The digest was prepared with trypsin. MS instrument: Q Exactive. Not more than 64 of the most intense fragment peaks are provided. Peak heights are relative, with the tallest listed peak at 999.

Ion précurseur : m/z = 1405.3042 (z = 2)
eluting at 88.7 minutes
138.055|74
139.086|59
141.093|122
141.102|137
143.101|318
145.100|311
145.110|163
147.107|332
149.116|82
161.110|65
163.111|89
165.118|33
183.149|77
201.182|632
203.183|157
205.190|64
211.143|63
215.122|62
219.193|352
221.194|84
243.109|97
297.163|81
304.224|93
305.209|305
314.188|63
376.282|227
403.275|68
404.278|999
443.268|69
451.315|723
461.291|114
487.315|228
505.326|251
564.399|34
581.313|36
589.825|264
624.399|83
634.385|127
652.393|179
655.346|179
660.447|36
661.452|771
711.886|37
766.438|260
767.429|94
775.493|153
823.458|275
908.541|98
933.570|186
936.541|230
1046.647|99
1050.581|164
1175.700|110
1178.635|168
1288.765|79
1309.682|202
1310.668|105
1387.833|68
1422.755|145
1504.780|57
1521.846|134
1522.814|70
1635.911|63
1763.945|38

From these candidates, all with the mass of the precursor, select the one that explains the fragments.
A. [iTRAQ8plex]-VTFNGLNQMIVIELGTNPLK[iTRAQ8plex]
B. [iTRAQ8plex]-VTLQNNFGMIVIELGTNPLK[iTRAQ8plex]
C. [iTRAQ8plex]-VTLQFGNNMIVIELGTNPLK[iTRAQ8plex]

Answer A: [iTRAQ8plex]-VTFNGLNQMIVIELGTNPLK[iTRAQ8plex].

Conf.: confident
Peak assignments:
- y1, 451.315
- y2, 564.399
- y3, 661.452
- y4, 775.493
- y6, 933.570
- y7, 1046.647
- y8, 1175.700
- y9, 1288.765
- y10, 1387.833
- b1, 404.278
- b2, 505.326
- b3, 652.393
- b4, 766.438
- b5, 823.458
- b6, 936.541
- b7, 1050.581
- b8, 1178.635
- b9, 1309.682
- b10, 1422.755
- b11, 1521.846
- b13, 1763.945
- b2-H2O, 487.315
- b3-H2O, 634.385
- a1, 376.282
- a3, 624.399
- a6, 908.541
- int. PL-CO, 183.149
- int. PL, 211.143
- int. NQ, 243.109
- tag ion, 305.209